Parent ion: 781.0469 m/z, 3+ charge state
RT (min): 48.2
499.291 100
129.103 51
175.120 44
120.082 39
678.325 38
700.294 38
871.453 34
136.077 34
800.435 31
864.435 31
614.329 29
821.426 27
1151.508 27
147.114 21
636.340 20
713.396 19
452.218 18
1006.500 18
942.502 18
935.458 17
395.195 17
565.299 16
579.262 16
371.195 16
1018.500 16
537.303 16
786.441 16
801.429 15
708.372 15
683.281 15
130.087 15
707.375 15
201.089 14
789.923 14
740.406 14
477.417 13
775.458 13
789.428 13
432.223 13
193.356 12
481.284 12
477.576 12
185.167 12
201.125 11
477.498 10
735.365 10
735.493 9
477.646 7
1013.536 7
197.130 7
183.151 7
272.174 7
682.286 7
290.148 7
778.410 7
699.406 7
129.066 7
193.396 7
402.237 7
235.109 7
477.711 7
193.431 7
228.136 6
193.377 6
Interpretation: AGQEEGQPPAEGLAAASVVM[+15.9949]AADR (good, 90%)
Mass error: +7.4 ppm
Bond coverage: 11 of 23
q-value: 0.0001
Protein match: Testis-specific Y-encoded-like protein 1 (TSPYL1, Q9H0U9)
Residues: 96-119
Taxon: Homo sapiens
Order not fixed by the main ion series: A1-G2, Q3-Q7, P8-G12, L13-A14, S17-V18
Explained peaks: 175.120: y1 | 678.325: y6 | 700.294: b7 | 800.435: y8-CH4SO | 864.435: y8 | 614.329: y6-CH4SO | 821.426: y17(2+) | 1151.508: b12 | 713.396: y7-CH4SO | 452.218: int(PPAEG) | 1006.500: y10 | 942.502: y10-CH4SO | 935.458: y9 | 395.195: int(PPAE) | 565.299: int(PPAEGL) | 579.262: y5 | 371.195: int(AEGL) | 683.281: b7-NH3 | 789.923: y17-CH4SO(2+) M+1 | 789.428: y17-CH4SO(2+) | 432.223: y4 | 682.286: b7-H2O | 290.148: y2 | 129.066: b2

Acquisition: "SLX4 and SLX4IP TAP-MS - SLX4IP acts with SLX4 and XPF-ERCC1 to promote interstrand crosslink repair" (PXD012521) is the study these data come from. The sample was sourced from Homo sapiens. The sample: strain: HEK293T; material: cells; genotype: stable expression of C-terminal SFB-tagged SLX4IP; treatment: untreated; extract: tandem affinity purification (streptavidin and S-protein beads). The enzyme used for digestion was trypsin. Fragmentation: HCD; instrument: Q Exactive.